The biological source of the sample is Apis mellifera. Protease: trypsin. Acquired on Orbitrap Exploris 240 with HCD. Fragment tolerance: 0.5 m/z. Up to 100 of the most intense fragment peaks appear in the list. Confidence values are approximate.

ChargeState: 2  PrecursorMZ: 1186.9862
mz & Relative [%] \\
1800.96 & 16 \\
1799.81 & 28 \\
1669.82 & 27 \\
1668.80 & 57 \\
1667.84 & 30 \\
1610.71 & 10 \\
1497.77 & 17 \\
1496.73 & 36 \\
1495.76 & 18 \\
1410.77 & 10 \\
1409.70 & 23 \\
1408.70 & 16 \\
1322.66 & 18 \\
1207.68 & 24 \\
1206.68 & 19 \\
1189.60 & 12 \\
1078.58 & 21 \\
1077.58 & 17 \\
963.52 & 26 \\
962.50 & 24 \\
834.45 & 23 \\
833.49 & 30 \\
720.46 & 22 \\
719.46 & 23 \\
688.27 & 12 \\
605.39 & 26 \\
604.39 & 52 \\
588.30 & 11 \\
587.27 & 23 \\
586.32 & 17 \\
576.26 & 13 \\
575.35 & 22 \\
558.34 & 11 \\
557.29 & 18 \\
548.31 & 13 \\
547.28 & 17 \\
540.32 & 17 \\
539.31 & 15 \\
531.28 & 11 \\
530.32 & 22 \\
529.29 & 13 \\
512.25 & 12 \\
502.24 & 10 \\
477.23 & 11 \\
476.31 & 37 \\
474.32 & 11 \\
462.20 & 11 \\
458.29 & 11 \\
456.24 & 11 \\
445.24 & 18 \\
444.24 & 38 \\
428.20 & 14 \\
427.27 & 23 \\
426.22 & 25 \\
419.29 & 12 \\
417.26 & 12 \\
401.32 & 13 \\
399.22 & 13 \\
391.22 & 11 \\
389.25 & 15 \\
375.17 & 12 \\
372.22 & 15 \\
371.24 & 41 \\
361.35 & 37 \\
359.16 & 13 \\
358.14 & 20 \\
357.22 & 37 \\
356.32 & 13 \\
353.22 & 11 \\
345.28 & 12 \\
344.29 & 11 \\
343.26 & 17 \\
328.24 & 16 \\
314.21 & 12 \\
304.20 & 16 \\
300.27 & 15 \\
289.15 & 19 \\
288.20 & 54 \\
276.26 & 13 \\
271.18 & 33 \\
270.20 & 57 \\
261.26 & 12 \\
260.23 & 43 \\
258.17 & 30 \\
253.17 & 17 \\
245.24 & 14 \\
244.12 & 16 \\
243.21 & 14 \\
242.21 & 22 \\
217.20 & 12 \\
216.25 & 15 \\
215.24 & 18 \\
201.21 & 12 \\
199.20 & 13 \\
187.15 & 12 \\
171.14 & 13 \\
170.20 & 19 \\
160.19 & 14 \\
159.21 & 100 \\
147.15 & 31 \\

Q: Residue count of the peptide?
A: 21 residues in total.

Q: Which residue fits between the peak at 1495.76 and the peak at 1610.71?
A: The difference is 114.95, which corresponds to aspartate (D), residue mass 115.03.

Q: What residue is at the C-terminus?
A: K = lysine.

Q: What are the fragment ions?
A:
147.15: y1 +K
361.35: y3 +TL
476.31: y4 +D
604.39: y5 +Q
719.46: y6 +D
833.49: y7 +N
962.50: y8 +E
1077.58: y9 +D
1206.68: y10 +E
1408.70: y12 +SD
1495.76: y13 +S
1610.71: y14 +D
1667.84: y15 +G
288.20: b2 +WT
375.17: b3 +S
462.20: b4 +S
575.35: b5 +L
242.21: y2-H2O
343.26: y3-H2O
458.29: y4-H2O
270.20: b2-H2O
357.22: b3-H2O
444.24: b4-H2O
557.29: b5-H2O
688.27: b6-H2O
547.28: a5
260.23: y2 or a2
477.23: y4 13C
605.39: y5 13C

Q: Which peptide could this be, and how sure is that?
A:
1. WTSSLMGDSSDEDENDQDTLK [0.99]

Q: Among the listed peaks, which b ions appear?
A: b2, b3, b4 and b5.